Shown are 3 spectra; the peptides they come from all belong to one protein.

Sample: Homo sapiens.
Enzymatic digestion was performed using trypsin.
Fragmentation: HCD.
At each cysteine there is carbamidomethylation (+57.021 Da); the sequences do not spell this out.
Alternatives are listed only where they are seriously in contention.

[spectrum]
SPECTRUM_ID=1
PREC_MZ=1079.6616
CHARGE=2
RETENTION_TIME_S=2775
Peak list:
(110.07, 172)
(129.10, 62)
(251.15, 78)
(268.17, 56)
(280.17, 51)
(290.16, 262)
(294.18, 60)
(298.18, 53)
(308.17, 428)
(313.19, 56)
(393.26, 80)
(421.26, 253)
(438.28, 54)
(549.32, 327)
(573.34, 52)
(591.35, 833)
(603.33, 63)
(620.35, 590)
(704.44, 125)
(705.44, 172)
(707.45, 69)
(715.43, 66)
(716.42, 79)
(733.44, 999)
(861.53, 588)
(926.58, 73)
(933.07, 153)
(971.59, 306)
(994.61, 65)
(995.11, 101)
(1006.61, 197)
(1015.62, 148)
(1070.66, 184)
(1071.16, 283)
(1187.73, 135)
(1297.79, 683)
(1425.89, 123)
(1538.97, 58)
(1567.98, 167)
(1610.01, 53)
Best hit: GLHLQALKPTKPGLLPSLFK
Certainty: confident
Peak identities:
  294.18 y2
  591.35 y5
  704.44 y6
  971.59 y9
  1297.79 y12
  1425.89 y13
  1538.97 y14
  1610.01 y15
  994.61 y18 2+
  308.17 b3
  421.26 b4
  549.32 b5
  620.35 b6
  733.44 b7
  861.53 b8
  1187.73 b11
  1567.98 b15
  933.07 b18 2+
  1006.61 b19 2+
  129.10 y1-H2O
  573.34 y5-H2O
  290.16 b3-H2O
  603.33 b6-NH3
  715.43 b7-H2O
  716.42 b7-NH3
  393.26 a4
  705.44 a7
  1070.66 prec-H2O 2+
  1071.16 prec-NH3 2+
  251.15 int(LH)
  268.17 int(PGL)
  280.17 int(LPS-H2O)
  298.18 int(LPS)
  313.19 int(LQA)
  110.07 imm. H
  995.11 y18 2+ 13C

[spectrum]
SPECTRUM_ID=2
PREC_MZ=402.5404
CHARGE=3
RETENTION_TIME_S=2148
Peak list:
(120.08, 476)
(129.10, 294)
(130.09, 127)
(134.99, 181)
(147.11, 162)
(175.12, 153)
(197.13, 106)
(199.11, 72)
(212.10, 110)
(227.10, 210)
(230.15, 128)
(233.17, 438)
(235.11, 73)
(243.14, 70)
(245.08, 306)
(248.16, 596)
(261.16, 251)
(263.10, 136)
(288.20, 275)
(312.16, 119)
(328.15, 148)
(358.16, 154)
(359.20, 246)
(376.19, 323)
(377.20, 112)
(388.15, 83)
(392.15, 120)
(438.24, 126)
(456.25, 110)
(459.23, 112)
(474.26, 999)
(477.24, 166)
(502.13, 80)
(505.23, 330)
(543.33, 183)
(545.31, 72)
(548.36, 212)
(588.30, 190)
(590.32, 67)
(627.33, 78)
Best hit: LFDEINPETK
Certainty: confident
Peak identities:
  147.11 y1
  248.16 y2
  474.26 y4
  588.30 y5
  261.16 b2
  376.19 b3
  505.23 b4
  129.10 y1-H2O
  130.09 y1-NH3
  230.15 y2-H2O
  359.20 y3-H2O
  456.25 y4-H2O
  233.17 a2
  477.24 a4
  199.11 int(PE-CO)
  212.10 int(NP)
  227.10 int(PE)
  235.11 int(FD-CO)
  243.14 int(EI)
  245.08 int(DE)
  263.10 int(FD)
  328.15 int(PET)
  358.16 int(DEI)
  392.15 int(FDE)
  120.08 imm. F

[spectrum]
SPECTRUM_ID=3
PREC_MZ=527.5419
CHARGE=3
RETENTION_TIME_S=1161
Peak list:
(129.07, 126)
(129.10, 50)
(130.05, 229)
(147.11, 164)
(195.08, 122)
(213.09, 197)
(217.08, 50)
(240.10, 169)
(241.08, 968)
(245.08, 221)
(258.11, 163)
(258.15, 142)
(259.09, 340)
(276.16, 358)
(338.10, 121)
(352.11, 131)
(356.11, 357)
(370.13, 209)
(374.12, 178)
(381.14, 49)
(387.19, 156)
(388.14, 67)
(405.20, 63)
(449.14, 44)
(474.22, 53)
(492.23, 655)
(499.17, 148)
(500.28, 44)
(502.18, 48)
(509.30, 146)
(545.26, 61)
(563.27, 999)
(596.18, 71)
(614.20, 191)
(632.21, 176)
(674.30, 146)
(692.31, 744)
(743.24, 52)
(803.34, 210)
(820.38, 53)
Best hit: EEEEDEQEASEEK
Certainty: confident
Peak identities:
  147.11 y1
  276.16 y2
  405.20 y3
  492.23 y4
  563.27 y5
  692.31 y6
  820.38 y7
  259.09 b2
  388.14 b3
  632.21 b5
  129.10 y1-H2O
  258.15 y2-H2O
  387.19 y3-H2O
  474.22 y4-H2O
  545.26 y5-H2O
  674.30 y6-H2O
  803.34 y7-NH3
  241.08 b2-H2O
  370.13 b3-H2O
  499.17 b4-H2O
  614.20 b5-H2O
  743.24 b6-H2O
  217.08 int(SE)
  240.10 int(EQ-H2O)
  245.08 int(ED)
  258.11 int(EQ)
  356.11 int(EED-H2O)
  374.12 int(EED)
  502.18 int(EDEQ)

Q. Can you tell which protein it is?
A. Protein Z-dependent protease inhibitor (SERPINA10, Q9UK55).

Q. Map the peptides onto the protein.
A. EEEEDEQEASEEK (47-59), GLHLQALKPTKPGLLPSLFK (127-146), LFDEINPETK (220-229).

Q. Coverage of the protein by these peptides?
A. 43/444 residues (10%).